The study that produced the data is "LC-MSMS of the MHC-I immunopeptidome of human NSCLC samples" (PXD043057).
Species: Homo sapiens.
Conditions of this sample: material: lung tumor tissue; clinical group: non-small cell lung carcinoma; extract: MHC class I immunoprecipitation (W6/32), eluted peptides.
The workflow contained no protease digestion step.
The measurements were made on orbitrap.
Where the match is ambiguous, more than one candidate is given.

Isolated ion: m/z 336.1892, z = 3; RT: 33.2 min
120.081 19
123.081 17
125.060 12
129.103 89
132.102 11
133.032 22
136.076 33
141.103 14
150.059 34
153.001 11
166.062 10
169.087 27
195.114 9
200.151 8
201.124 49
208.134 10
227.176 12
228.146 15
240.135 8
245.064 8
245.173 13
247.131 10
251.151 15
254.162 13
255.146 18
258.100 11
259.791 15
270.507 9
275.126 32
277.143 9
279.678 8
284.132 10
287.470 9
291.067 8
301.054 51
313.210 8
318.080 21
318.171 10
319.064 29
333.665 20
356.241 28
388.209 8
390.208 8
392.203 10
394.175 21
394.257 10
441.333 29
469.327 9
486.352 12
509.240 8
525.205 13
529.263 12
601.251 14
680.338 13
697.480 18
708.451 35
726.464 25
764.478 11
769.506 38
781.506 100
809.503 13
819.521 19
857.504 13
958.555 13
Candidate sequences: {"RAKIKEMM": 0.90}
Modifications: none
Formula: C42H79N13O11S2
Monoisotopic mass: 1005.5463 Da
Matched intensity: 17%
Bond coverage: 5 of 7
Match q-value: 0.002
Protein: Mannosyl-oligosaccharide 1,2-alpha-mannosidase IA (MAN1A1, P33908)
Protein positions: 196-203
Protein's organism: Homo sapiens
Stretches of unproven order: R1-A2, K5-E6
Annotation:
150.06,y1 +M
390.21,y6++
228.15,b2 +RA
356.24,b3 +K
469.33,b4 +I
726.46,b6 +KE
857.50,b7 +M
708.45,b6-H2O
200.15,a2
441.33,a4